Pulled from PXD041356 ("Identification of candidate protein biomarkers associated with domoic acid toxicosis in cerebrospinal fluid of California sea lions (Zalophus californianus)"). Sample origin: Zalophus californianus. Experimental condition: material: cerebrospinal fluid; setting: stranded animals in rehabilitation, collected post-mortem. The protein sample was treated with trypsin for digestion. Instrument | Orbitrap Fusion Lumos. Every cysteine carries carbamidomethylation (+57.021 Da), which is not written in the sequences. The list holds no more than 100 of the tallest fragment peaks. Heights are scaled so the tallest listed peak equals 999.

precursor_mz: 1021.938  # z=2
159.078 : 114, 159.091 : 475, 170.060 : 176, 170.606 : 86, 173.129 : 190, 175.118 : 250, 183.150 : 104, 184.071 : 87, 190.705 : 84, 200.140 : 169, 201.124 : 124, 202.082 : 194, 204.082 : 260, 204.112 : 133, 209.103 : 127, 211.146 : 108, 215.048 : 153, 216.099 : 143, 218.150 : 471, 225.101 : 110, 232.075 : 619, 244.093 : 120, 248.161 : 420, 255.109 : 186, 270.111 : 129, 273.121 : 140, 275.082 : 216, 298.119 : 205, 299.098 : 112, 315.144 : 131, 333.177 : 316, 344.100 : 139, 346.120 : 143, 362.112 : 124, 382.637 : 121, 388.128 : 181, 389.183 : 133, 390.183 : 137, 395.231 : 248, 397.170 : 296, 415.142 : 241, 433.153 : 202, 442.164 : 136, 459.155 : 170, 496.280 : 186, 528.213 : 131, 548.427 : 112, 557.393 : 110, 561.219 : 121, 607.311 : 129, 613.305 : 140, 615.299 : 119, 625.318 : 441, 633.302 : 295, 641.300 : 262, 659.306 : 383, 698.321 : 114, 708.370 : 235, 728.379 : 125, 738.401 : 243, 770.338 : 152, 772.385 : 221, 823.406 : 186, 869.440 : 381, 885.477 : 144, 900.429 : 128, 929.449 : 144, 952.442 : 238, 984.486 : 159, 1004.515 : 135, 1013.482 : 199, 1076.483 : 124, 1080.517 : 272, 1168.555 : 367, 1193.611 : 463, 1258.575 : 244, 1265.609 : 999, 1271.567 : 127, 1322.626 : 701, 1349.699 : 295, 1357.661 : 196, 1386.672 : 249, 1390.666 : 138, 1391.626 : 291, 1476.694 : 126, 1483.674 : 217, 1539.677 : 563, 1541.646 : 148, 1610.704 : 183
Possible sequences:
1. ACNSAGCGPPSDMIETFTK: confident, 99%
PTMs: only the fixed ones; Monoisotopic mass: 2041.8543 Da; Share of listed intensity explained: 45%; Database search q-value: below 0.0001; Protein's organism: Zalophus californianus; Stretches of unproven order: A1-C2, P10-S11, T18-K19
Assigned peaks: 204.08 a2, 216.10 internal SAG, 232.08 b2, 248.16 y2, 255.11 internal NSA-H2O, 273.12 internal NSA, 275.08 internal GCG, 344.10 internal CNS-H2O, 346.12 b3, 362.11 internal CNS, 395.23 y3, 397.17 internal PPSD, 415.14 b4-H2O, 433.15 b4, 496.28 y4, 528.21 internal PPSDM, 561.22 b6, 607.31 y5-H2O, 625.32 y5, 633.30 y11++, 641.30 internal PPSDMI, 738.40 y6, 770.34 y14++, 869.44 y7, 984.49 y8, 1168.56 y10, 1265.61 y11, 1322.63 y12, 1539.68 y14, 1610.70 y15